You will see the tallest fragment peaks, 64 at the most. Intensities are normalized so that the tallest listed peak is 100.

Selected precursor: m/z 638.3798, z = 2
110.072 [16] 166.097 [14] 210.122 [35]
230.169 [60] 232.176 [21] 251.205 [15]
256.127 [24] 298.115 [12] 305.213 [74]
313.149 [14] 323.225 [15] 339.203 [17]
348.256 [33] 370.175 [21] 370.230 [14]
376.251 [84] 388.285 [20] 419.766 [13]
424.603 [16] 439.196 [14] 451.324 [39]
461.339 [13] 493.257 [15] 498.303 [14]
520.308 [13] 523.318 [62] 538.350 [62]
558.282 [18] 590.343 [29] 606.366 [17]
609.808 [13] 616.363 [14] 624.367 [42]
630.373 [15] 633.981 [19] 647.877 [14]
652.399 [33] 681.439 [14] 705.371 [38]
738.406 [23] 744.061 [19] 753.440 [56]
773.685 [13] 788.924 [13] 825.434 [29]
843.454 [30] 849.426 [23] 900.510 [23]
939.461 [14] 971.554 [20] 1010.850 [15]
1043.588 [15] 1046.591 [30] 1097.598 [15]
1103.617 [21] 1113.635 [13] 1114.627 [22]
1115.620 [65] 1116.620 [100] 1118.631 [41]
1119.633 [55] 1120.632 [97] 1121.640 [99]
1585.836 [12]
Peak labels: y(1) +K[+304.2071] 451.324, y(4) +GSG 652.399, y(5) +T 753.440, y(6) +F 900.510, b(1) +[+304.2071]-A 376.251, b(2) +F 523.318, b(3) +T 624.367, b(6) +GSG 825.434, a(1) 348.256, cleaved tag 305.213
Sequence: [+304.2071]-AFTGSGK[+304.2071]
Confidence: likely
Competing matches: [+304.2071]-AFTGGSK[+304.2071] [long shot]
Observed mass: 1274.745 Da

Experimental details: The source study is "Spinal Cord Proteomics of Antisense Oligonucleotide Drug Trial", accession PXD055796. The sample was sourced from Homo sapiens. Sample details: run type: fraction series; material: spinal cord tissue; extract: high-pH reversed-phase peptide fraction; fraction: 23. The protease here was trypsin. The spectra come from Orbitrap Astral, and fragmentation was by HCD.